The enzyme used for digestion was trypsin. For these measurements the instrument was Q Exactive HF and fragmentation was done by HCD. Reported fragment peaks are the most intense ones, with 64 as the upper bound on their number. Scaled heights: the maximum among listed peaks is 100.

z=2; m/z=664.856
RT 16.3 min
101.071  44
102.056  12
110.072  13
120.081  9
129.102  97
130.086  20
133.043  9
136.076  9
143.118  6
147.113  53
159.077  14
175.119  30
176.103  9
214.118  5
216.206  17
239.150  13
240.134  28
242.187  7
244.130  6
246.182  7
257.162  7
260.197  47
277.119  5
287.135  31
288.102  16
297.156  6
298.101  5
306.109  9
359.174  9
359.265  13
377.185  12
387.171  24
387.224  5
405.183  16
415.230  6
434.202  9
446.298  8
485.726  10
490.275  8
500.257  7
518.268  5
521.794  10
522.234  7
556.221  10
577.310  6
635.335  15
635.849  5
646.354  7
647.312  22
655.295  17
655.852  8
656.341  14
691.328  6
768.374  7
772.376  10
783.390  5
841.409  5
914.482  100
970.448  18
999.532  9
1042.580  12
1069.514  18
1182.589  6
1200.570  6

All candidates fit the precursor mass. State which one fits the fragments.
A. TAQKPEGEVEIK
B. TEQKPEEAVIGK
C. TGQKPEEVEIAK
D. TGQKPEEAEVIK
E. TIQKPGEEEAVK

(D)
Matches (b and y ions) = 5 for A, 2 for B, 8 for C, 13 for D and 3 for E.

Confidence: near certain
Fragment annotation: 101.071 -> imm Q, 102.056 -> imm E, 129.102 -> y1-H2O, 130.086 -> y1-NH3, 147.113 -> y1, 159.077 -> b2, 242.187 -> y2-H2O, 260.197 -> y2, 287.135 -> b3, 359.265 -> y3, 415.230 -> b4, 485.726 -> b9++, 521.794 -> y9++, 577.310 -> y10-NH3++, 655.295 -> internal PEEAEV, 655.852 -> precursor-H2O++, 656.341 -> precursor-NH3++, 841.409 -> b8, 914.482 -> y8, 970.448 -> b9, 1042.580 -> y9, 1069.514 -> b10